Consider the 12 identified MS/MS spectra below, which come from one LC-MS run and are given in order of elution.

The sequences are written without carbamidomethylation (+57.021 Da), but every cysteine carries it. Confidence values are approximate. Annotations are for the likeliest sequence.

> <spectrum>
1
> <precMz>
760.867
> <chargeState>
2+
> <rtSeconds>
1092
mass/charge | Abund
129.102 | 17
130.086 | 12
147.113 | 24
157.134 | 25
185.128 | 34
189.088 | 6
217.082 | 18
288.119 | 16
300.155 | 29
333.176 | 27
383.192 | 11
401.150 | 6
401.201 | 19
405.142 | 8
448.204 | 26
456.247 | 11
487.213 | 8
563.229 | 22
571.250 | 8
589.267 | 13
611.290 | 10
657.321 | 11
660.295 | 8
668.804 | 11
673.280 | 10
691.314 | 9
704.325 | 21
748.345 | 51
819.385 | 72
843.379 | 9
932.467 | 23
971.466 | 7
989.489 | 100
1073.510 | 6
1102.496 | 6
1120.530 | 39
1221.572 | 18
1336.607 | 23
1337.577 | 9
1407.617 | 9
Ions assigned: y_1 = 147.11, y_3 = 333.18, y_4 = 448.20, y_5 = 563.23, y_7 = 748.35, y_8 = 819.39, y_9 = 932.47, y_10 = 989.49, y_11 = 1120.53, y_12 = 1221.57, y_12^2 = 611.29, y_13 = 1336.61, y_13^2 = 668.80, y_14^2 = 704.33, b_2 = 185.13, b_3 = 300.16, b_4 = 401.20, b_6 = 589.27, y_1-H2O = 129.10, y_1-NH3 = 130.09, y_10-H2O = 971.47, y_13-NH3^2 = 660.30, b_4-H2O = 383.19, b_6-H2O = 571.25, a_2 = 157.13, internal DT-CO = 189.09, internal DT = 217.08, internal ADT = 288.12, internal DTMG = 405.14
Putative peptide: IADTMGLAGKDDGEK [99%]
Modifications: none | Taxon: Pseudoramibacter alactolyticus | Precursor neutral mass: 1519.719 Da

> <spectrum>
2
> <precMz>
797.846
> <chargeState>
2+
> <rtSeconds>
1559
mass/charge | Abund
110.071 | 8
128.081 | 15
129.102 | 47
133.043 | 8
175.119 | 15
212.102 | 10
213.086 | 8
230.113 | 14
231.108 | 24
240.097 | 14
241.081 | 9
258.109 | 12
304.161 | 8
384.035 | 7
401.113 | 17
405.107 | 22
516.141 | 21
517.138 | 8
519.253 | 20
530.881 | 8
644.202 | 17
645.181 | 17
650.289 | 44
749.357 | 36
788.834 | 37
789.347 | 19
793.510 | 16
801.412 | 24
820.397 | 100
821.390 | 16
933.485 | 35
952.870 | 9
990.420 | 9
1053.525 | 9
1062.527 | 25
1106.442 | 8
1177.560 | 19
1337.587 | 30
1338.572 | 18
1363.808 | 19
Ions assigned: y_1 = 175.12, y_2 = 304.16, y_4 = 519.25, y_5 = 650.29, y_6 = 749.36, y_7 = 820.40, y_8 = 933.49, y_9 = 1062.53, y_10 = 1177.56, y_11 = 1337.59, b_2 = 258.11, b_2-H2O = 240.10, b_2-NH3 = 241.08, b_3-NH3 = 401.11, b_4-NH3 = 516.14, b_5-H2O = 644.20, b_5-NH3 = 645.18, a_2 = 230.11, parent-H2O^2 = 788.83, parent-NH3^2 = 789.35, internal ECD = 405.11, imm(C(cam)) = 133.04
Putative peptide: QECDEIAVMSQER [99%]
Modifications: only the fixed ones | Taxon: Pseudoramibacter alactolyticus | Precursor neutral mass: 1593.677 Da

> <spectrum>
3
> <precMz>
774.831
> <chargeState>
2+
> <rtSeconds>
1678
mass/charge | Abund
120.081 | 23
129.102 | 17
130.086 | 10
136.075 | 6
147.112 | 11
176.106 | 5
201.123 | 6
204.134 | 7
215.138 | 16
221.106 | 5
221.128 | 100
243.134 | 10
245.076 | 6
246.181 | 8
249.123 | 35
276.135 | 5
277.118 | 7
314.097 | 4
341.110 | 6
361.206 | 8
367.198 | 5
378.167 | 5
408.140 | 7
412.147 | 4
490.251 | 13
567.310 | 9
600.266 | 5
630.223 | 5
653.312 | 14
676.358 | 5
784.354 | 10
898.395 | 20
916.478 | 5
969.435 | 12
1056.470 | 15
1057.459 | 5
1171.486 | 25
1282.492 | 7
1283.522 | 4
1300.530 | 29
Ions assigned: y_1 = 147.11, y_2 = 246.18, y_3 = 361.21, y_4 = 490.25, y_5 = 653.31, y_6 = 784.35, y_7 = 898.40, y_8 = 969.44, y_9 = 1056.47, y_10 = 1171.49, y_11 = 1300.53, b_2 = 249.12, b_3 = 378.17, y_1-H2O = 129.10, y_1-NH3 = 130.09, y_11-NH3 = 1283.52, a_2 = 221.13, internal ED = 245.08, internal FE = 277.12, internal YED = 408.14, imm(F) = 120.08, imm(Y) = 136.08
Putative peptide: TFEDSANMYEDVK [99%]
Modifications: none | Taxon: Pseudoramibacter alactolyticus | Precursor neutral mass: 1547.647 Da

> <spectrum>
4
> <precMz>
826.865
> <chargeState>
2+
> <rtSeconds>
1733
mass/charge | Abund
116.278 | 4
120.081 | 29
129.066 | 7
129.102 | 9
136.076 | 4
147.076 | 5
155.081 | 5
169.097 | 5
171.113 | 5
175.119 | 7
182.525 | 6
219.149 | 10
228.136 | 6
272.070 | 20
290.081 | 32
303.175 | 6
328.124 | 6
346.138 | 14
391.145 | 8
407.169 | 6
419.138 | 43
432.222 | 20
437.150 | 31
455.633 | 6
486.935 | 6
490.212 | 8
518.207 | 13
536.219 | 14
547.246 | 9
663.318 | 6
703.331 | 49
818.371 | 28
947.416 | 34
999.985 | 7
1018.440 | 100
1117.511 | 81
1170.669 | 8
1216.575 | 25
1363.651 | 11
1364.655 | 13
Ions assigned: y_1 = 175.12, y_3 = 303.18, y_4 = 432.22, y_5 = 547.25, y_7 = 703.33, y_8 = 818.37, y_9 = 947.42, y_10 = 1018.44, y_11 = 1117.51, y_12 = 1216.58, y_13 = 1363.65, b_2 = 290.08, b_3 = 437.15, b_4 = 536.22, b_2-H2O = 272.07, b_3-H2O = 419.14, b_4-H2O = 518.21, internal AG = 129.07, internal VA = 171.11, imm(F) = 120.08, y_13 M+1 = 1364.66
Putative peptide: ECFVVAEDGVDEAGR [99%]
Modifications: only the fixed ones | Taxon: Pseudoramibacter alactolyticus | Precursor neutral mass: 1651.715 Da

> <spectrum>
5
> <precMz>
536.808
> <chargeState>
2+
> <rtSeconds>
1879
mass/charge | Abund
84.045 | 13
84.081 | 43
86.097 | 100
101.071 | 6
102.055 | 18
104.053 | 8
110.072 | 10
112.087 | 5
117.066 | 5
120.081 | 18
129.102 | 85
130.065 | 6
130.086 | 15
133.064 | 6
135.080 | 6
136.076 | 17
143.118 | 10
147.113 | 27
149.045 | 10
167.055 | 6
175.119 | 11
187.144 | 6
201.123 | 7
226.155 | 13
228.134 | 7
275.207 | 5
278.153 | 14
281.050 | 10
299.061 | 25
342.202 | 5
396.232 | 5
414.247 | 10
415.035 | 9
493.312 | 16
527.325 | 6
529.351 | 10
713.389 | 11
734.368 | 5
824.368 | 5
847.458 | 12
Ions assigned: y_1 = 147.11, y_2 = 278.15, y_6 = 734.37, y_7 = 847.46, b_2 = 226.16, y_1-H2O = 129.10, y_1-NH3 = 130.09, internal IDI = 342.20, imm(K-NH3) = 84.08, imm(L/I) = 86.10, imm(M) = 104.05
Putative peptide: PKIDILDMK [99%]
Modifications: none | Taxon: Pseudoramibacter alactolyticus | Precursor neutral mass: 1071.601 Da

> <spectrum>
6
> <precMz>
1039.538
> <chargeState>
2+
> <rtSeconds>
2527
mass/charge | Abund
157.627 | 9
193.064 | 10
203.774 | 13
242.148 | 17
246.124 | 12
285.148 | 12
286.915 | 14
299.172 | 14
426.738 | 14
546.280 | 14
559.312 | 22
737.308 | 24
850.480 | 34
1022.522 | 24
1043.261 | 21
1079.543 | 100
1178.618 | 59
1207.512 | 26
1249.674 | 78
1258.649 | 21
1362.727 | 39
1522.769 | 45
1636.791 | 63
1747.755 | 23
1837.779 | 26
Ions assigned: y_8 = 850.48, y_10 = 1022.52, y_11 = 1079.54, y_12 = 1178.62, y_13 = 1249.67, y_14 = 1362.73, y_15 = 1522.77, y_16 = 1636.79
Putative peptide: EALKNCLAVGGDAAYLISGR [90%]
Modifications: only the fixed ones | Taxon: Pseudoramibacter alactolyticus | Precursor neutral mass: 2077.061 Da

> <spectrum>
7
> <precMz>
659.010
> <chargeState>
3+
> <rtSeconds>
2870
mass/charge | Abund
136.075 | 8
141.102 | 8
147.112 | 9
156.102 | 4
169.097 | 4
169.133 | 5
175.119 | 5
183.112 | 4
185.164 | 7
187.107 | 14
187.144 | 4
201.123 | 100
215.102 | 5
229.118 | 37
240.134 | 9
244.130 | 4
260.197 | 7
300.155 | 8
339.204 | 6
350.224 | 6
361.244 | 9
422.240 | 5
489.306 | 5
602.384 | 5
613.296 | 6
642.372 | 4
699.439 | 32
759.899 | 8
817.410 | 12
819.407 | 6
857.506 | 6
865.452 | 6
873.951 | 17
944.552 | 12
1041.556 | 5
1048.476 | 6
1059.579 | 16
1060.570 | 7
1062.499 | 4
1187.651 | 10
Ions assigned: y_1 = 147.11, y_2 = 260.20, y_3 = 361.24, y_4 = 489.31, y_5 = 602.38, y_6 = 699.44, y_6^2 = 350.22, y_8 = 857.51, y_9 = 944.55, y_10 = 1059.58, y_11 = 1187.65, y_14^2 = 759.90, y_15^2 = 817.41, y_16^2 = 873.95, b_2 = 229.12, y_10-H2O = 1041.56, y_16-NH3^2 = 865.45, a_2 = 201.12, internal KD = 244.13, internal LDA = 300.16, internal PLQ = 339.20
Putative peptide: DILDAMEKDSGTPLQTLK [99%]
Modifications: none | Taxon: Pseudoramibacter alactolyticus | Precursor neutral mass: 1974.008 Da

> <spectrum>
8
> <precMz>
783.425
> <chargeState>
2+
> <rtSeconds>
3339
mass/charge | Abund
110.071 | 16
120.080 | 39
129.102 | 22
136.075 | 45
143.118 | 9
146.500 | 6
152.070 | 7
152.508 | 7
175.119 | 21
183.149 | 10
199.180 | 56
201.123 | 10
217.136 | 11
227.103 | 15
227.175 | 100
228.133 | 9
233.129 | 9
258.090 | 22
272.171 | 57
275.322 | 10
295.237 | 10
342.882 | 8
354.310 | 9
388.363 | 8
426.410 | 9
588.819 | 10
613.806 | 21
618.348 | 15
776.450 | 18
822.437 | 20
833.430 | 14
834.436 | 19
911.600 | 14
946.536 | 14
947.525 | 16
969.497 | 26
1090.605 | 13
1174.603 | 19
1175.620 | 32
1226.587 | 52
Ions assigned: y_5 = 618.35, y_7 = 822.44, y_8 = 969.50, y_10 = 1226.59, y_10^2 = 613.81, b_2 = 227.18, y_1-H2O = 129.10, a_2 = 199.18, imm(F) = 120.08
Putative peptide: ILIPCFGFIQTEK [90%]
Modifications: only the fixed ones | Taxon: Pseudoramibacter alactolyticus | Precursor neutral mass: 1564.835 Da

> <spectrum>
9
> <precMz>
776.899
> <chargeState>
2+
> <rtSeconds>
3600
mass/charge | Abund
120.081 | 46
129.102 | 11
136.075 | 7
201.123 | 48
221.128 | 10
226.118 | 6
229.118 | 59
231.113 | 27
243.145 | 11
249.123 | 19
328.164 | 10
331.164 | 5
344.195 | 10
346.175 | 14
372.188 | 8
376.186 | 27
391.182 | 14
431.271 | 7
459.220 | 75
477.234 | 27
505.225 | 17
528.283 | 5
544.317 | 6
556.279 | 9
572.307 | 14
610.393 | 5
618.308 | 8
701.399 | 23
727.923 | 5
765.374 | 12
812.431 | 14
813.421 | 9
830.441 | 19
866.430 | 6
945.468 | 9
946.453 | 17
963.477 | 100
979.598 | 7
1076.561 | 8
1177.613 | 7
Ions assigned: y_3 = 391.18, y_4 = 505.23, y_5 = 618.31, y_6 = 765.37, y_7 = 866.43, y_8 = 963.48, y_9 = 1076.56, y_10 = 1177.61, b_2 = 229.12, b_3 = 376.19, b_4 = 477.23, y_8-H2O = 945.47, y_8-NH3 = 946.45, b_4-H2O = 459.22, b_5-H2O = 572.31, a_2 = 201.12, internal FT-CO = 221.13, internal FT-H2O = 231.11, internal NK = 243.15, internal FT = 249.12, internal PTF-H2O = 328.16, internal PTF = 346.18, internal NKE = 372.19, internal PTFLNK = 701.40, imm(F) = 120.08
Putative peptide: DLFTIPTFLNKED [99%]
Modifications: none | Taxon: Pseudoramibacter alactolyticus | Precursor neutral mass: 1551.783 Da

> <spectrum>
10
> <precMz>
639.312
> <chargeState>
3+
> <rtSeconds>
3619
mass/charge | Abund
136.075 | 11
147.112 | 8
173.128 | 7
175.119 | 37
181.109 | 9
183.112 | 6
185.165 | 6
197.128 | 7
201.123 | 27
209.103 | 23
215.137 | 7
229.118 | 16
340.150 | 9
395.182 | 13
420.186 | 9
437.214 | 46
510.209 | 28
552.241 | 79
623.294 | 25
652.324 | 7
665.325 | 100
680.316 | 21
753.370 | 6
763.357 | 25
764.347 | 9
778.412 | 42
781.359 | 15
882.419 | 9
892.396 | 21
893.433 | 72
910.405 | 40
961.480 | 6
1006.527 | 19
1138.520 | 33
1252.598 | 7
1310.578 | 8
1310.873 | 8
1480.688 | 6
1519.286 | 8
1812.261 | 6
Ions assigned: y_1 = 175.12, y_3 = 437.21, y_4 = 552.24, y_5 = 665.33, y_6 = 778.41, y_7 = 893.43, y_8 = 1006.53, b_2 = 209.10, b_3 = 395.18, b_4 = 510.21, b_5 = 623.29, b_6 = 680.32, b_7 = 781.36, b_8 = 910.41, b_10 = 1138.52, y_3-NH3 = 420.19, b_7-H2O = 763.36, b_8-H2O = 892.40, a_2 = 181.11, a_6 = 652.32, a_7 = 753.37, internal DL-CO = 201.12, internal DL = 229.12
Putative peptide: AHWDLGTELDILDFDR [99%]
Modifications: none | Taxon: Pseudoramibacter alactolyticus | Precursor neutral mass: 1914.914 Da

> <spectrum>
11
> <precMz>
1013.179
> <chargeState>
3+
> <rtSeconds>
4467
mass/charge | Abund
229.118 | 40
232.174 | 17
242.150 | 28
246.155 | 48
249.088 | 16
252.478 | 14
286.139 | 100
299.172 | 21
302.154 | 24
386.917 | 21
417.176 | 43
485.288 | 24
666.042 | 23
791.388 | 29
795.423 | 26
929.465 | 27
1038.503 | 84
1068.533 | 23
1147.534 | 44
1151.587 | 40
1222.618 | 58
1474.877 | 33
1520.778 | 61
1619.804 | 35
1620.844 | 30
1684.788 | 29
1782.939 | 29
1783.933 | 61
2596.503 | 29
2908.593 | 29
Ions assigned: y_6 = 795.42, y_9 = 1038.50, y_10 = 1151.59, y_11 = 1222.62, y_14 = 1520.78, y_16 = 1782.94, b_2 = 229.12, b_3 = 286.14, b_4 = 417.18, internal AIG = 242.15, internal VAQ = 299.17, internal LGM = 302.15, y_16 M+1 = 1783.93
Putative peptide: DLGMIAATYGYVYVAQVAIGADKNQFMK [90%]
Modifications: none | Taxon: Pseudoramibacter alactolyticus | Precursor neutral mass: 3036.515 Da

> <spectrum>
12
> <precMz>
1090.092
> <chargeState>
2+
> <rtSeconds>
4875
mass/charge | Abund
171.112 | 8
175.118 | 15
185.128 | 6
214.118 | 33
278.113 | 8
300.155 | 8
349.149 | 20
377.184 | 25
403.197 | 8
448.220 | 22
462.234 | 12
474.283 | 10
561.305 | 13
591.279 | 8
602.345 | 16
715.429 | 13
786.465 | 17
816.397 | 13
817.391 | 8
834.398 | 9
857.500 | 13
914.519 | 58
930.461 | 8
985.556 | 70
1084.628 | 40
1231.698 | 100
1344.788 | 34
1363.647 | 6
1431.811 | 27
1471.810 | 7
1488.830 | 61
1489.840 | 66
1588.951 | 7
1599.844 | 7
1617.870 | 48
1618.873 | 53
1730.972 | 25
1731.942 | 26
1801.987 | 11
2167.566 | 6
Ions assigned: y_1 = 175.12, y_3 = 474.28, y_4 = 602.35, y_5 = 715.43, y_6 = 786.47, y_7 = 857.50, y_8 = 914.52, y_9 = 985.56, y_10 = 1084.63, y_11 = 1231.70, y_12 = 1344.79, y_13 = 1431.81, y_14 = 1488.83, y_15 = 1617.87, y_16 = 1730.97, y_17 = 1801.99, b_2 = 214.12, b_3 = 377.18, b_4 = 448.22, b_5 = 561.31, b_8 = 834.40, y_14-NH3 = 1471.81, y_15-H2O = 1599.84, b_8-H2O = 816.40, b_9-NH3 = 930.46, internal VA = 171.11, internal AL = 185.13, internal NY = 278.11, internal LEG = 300.16, internal NYA = 349.15, internal NYAL = 462.23, y_14 M+1 = 1489.84, y_15 M+1 = 1618.87
Putative peptide: VNYALEGSIFVAGAAIQWLR with an M+1 precursor [90%]
Modifications: none | Precursor neutral mass: 2178.169 Da (M+1 peak)

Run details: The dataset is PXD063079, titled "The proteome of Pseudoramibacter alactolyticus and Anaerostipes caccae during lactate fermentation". Organisms in this study: Anaerostipes caccae and Pseudoramibacter alactolyticus. Proteomics of the chain-elongating bacteria Pseudoramibacter alactolyticus and Anaerostipes caccae grown on lactate with added acetate. For P. alactolyticus, the effect of leaving out acetate on the soluble proteome was also tested by comparing cultures grown on lactate with and without acetate. Sample details: material: cells; time: mid-exponential phase. Peptides were produced with trypsin as the protease. Spectra were acquired by HCD fragmentation; the instrument was Q Exactive.